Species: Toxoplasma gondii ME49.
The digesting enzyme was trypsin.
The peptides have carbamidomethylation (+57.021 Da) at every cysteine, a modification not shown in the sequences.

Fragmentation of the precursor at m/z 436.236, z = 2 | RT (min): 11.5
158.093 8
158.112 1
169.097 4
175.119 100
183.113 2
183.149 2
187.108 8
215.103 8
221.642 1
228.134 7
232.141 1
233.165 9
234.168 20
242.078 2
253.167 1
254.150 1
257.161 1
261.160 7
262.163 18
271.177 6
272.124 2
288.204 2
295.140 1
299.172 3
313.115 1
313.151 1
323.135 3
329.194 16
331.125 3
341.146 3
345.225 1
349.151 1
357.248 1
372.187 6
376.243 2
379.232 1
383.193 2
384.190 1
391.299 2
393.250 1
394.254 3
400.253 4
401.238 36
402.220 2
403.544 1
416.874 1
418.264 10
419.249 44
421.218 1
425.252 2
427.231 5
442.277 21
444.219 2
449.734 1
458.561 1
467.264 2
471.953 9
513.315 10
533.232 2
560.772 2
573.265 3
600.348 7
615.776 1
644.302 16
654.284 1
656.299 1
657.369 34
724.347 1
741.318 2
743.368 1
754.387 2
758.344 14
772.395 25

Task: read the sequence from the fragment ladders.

At charge 2+, a precursor m/z of 436.236 gives a neutral mass of 870.457 Da.

The y-ion series, read from the C-terminus, with a start of 19.018 (water plus a proton):
y1 175.119: +156.101 = R
y3 345.225: +170.106 = a gap that may be A + V, or G + L/I (this step gives no order)
y4 442.277: +97.052 = P
y5 513.315: +71.038 = A
y6 600.348: +87.033 = S
y7 657.369: +57.021 = G
y8 772.395: +115.026 = a mass that would fit D
Delta (MH+ - last y): 99.07 = V

b series, N-terminal residue first, counted from a proton (1.007):
b2 215.103: +214.096 = a gap that may be D + V (this step gives no order)
b3 272.124: +57.021 = G

Reading, N- to C-terminus: V{115.026}GSAP{170.106}R (unresolved stretches are given as masses).

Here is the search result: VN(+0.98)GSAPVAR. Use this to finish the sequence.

N(+0.98) weighs 115.027, for the gap of 115.026.
VA weighs 170.106, for the gap of 170.106.
The peptide's calculated mass is 870.456 Da.

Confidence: 99%
Peak assignments:
158.093: y1-NH3
169.097: internal-AP
175.119: y1
187.108: a2
215.103: b2
221.642: y4++
257.161: y5++
272.124: b3
313.151: internal-GSAP
331.125: internal-N(+0.98)GSA
341.146: b4-H2O
345.225: y3
425.252: y4-NH3
427.231: parent-H2O++
442.277: y4
513.315: y5
600.348: y6
657.369: y7
754.387: y8-H2O
772.395: y8